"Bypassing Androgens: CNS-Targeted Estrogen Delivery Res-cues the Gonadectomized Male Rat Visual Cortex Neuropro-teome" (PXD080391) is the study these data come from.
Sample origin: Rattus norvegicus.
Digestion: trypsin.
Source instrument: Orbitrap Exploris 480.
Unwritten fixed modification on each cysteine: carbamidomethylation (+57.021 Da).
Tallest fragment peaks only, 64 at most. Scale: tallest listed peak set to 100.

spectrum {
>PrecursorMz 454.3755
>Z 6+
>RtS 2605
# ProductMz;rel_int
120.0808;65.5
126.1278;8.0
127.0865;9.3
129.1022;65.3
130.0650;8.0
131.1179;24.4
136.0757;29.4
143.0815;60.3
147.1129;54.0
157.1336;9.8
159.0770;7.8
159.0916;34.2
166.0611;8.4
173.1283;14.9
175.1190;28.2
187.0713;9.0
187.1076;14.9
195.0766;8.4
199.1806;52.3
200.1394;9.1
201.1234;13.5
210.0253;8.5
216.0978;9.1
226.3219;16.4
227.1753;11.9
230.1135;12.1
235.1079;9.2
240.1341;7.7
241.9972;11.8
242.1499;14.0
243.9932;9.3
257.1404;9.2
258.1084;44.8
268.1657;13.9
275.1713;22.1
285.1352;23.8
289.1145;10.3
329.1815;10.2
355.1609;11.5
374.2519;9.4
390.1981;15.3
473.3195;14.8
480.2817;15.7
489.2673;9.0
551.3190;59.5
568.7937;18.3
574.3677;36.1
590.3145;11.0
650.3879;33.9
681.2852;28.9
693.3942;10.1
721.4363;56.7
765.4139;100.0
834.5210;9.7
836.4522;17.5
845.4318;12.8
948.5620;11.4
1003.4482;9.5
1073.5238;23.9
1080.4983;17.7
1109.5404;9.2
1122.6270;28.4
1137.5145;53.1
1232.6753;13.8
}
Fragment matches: y(1) (147.1129); y(3) (275.1713); y(4) (390.1981); y(5) (489.2673); y(6) (590.3145); y(1)-H2O (129.1022); y(2)-H2O (200.1394); y(2)-NH3 (201.1234); b(8)-NH3 (1080.4983); immonium F (120.0808); immonium W (159.0916)
Sequence: LTQFHFHWGNSNDHGSEHTVDGAK (90%)
Modifications: none
Formula: C119H165N37O38
Theoretical neutral mass: 2720.2116 Da
Explained intensity: 22%
Backbone bonds with an ion: 5 of 23
Source protein: Carbonic anhydrase 1 (Ca1, B0BNN3)
Protein's organism: Rattus norvegicus